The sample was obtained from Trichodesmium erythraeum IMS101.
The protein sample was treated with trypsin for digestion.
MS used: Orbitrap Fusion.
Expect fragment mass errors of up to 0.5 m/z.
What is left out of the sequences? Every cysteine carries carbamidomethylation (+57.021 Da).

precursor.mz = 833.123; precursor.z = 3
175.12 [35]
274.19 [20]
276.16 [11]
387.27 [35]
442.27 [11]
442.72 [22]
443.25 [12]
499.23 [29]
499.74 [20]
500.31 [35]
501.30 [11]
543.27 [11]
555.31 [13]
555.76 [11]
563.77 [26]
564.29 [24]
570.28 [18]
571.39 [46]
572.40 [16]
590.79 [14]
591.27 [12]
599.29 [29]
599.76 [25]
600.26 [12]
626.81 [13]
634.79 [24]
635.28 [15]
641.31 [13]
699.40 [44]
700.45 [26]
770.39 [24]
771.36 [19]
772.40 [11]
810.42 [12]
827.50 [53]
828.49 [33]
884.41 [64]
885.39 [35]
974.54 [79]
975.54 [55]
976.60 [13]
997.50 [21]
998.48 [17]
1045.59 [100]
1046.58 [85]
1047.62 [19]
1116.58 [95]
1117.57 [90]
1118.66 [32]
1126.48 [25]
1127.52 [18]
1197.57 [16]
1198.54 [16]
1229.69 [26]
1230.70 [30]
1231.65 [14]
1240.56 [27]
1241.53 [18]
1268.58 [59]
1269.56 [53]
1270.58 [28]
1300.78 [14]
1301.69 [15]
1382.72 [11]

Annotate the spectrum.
[(175.12, "y1"), (274.19, "y2"), (387.27, "y3"), (500.31, "y4"), (571.39, "y5"), (699.40, "y6"), (827.50, "y7"), (974.54, "y8"), (1045.59, "y9"), (1116.58, "y10"), (1229.69, "y11"), (1300.78, "y12"), (442.27, "b4"), (570.28, "b5"), (641.31, "b6"), (770.39, "b7"), (884.41, "b8"), (442.72, "b8²⁺"), (997.50, "b9"), (499.23, "b9²⁺"), (1126.48, "b10"), (563.77, "b10²⁺"), (1197.57, "b11"), (599.29, "b11²⁺"), (1268.58, "b12"), (634.79, "b12²⁺"), (810.42, "y7-NH3"), (590.79, "b11-NH3²⁺ or b11-H2O²⁺"), (501.30, "y4 M+1"), (572.40, "y5 M+1"), (700.45, "y6 M+1"), (828.49, "y7 M+1"), (885.39, "b8 M+1"), (975.54, "y8 M+1"), (998.48, "b9 M+1"), (1127.52, "b10 M+1"), (1269.56, "b12 M+1")]

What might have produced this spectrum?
{"IRGDQAENIEAAIAAFQQALLVR": 0.99}

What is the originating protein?
TPR repeat (Tery_2481, Q111Y5), residues 1224 to 1246.